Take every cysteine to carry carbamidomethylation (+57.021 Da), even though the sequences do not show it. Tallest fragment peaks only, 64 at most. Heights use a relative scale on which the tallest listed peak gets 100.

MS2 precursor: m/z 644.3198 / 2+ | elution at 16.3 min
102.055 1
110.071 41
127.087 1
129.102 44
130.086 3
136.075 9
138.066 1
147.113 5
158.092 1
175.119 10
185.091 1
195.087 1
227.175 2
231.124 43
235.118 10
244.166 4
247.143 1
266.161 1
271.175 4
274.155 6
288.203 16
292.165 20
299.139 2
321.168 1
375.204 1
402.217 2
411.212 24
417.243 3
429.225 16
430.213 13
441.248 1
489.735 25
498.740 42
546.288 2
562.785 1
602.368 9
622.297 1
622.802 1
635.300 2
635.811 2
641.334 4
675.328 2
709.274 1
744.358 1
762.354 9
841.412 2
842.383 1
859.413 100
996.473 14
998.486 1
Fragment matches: 175.119 y1 +R; 288.203 y2 +L; 417.243 y3 +E; 546.288 y4 +E; 675.328 y5 +E; 762.354 y6 +S; 859.413 y7 +P; 430.213 y7²⁺; 996.473 y8 +H; 498.740 y8²⁺; 562.785 y9²⁺ +K; 292.165 b2 +YK; 429.225 b3 +H; 158.092 y1-NH3; 271.175 y2-NH3; 842.383 y7-NH3; 489.735 y8-H2O²⁺; 274.155 b2-H2O; 411.212 b3-H2O; 635.811 precursor-NH3²⁺; 185.091 int PS; 235.118 int HP; 266.161 int KH; 102.055 imm(E); 110.071 imm(H); 136.075 imm(Y)
Proposed peptide: YKHPSEEELR (99%)
Mods: none
Formula: C56H86N16O19
Calculated mass: 1286.6255 Da
Mass error: -0.4 ppm
Explained intensity: 74%
Source protein: Transmembrane protein 161A (TMEM161A, Q9NX61)
Residues: 40-49
Neutral mass: 1286.625 Da
Residues the ladder does not order: none

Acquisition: Species of origin: Homo sapiens. Enzyme: trypsin. The experiment used HCD for fragmentation.